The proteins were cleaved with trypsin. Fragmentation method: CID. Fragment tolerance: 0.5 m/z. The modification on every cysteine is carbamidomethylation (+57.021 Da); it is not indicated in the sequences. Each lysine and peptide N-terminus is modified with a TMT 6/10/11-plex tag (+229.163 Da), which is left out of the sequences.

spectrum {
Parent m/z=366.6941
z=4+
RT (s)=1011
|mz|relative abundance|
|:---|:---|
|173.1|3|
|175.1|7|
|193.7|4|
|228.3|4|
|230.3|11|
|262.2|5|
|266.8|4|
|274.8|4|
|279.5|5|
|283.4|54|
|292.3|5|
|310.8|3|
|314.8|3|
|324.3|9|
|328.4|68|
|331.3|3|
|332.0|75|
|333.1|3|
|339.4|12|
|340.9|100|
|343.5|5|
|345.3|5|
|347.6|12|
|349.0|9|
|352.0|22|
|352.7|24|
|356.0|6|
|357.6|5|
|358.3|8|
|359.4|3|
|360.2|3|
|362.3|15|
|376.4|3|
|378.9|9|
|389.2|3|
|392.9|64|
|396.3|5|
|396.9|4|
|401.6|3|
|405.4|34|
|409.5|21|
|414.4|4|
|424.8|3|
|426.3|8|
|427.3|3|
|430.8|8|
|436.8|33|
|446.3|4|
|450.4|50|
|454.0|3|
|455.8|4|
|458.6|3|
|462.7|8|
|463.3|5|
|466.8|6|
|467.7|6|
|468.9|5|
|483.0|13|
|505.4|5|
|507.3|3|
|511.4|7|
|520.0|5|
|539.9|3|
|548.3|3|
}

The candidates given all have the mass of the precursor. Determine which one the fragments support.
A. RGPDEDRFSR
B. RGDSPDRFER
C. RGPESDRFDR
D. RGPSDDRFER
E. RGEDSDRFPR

A, sequence RGPDEDRFSR. How many b and y ions does each candidate match? 17 for A, 10 for B, 11 for C, 10 for D and 11 for E.

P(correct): 99%
Marked peaks:
340.9  y5^2+
328.4  b4^2+
392.9  b5^2+
283.4  y4^2+
450.4  b6^2+
405.4  y6^2+
352.7  b7^3+
362.3  prec-18^4+
358.3  a1
462.7  y7^2+
175.1  y1
262.2  y2